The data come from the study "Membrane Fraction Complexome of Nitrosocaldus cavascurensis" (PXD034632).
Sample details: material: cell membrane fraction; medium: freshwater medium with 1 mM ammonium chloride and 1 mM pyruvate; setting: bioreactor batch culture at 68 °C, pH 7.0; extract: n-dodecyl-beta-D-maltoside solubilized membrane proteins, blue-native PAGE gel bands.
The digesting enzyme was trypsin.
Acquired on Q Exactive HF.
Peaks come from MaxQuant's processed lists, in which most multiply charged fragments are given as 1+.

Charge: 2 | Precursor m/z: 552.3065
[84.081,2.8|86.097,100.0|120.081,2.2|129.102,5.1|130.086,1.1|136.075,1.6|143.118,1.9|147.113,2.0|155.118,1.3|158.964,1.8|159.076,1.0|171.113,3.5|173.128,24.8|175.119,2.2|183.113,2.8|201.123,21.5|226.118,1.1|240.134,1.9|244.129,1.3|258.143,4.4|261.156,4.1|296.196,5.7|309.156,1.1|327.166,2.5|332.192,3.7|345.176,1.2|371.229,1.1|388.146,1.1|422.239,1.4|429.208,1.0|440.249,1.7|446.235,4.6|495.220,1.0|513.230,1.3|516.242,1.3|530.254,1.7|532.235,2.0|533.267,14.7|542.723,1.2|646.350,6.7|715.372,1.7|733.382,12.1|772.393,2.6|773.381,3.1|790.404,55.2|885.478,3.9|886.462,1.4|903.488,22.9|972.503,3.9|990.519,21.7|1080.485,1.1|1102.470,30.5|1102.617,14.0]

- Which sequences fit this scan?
  ISIGSISNANK (0.99)

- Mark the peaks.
  Imm-L/I: 86.097
y(8): 790.404
a(2): 173.128
y(9): 903.488
y(10): 990.519
b(2): 201.123
y(5): 533.267
y(7): 733.382
y(6): 646.350
b(3)-H2O: 296.196
y(1)-H2O: 129.102
y(4): 446.235
SIG internal: 258.143
y(2): 261.156
y(10)-H2O: 972.503
y(9)-H2O: 885.478
y(3): 332.192
IG internal: 171.113
y(8)-NH3: 773.381
b(2)-H2O: 183.113
Imm-K-NH3: 84.081
y(8)-H2O: 772.393
y(1): 147.113
SIG-H2O internal: 240.134
IG-CO internal: 143.118
y(7)-H2O: 715.372
b(5)-H2O: 440.249
y(9)-NH3: 886.462
y(2)-NH3: 244.129
y(5)-NH3: 516.242
SIGS internal: 345.176
b(4): 371.229
y(1)-NH3: 130.086
y(4)-NH3: 429.208

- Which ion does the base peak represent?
  The ion observed at m/z 86.097 is Imm-L/I. It represents the immonium ion of leucine or isoleucine.

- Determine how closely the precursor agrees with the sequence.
  The theoretical m/z is 552.3064, which gives an error of +0.2 ppm.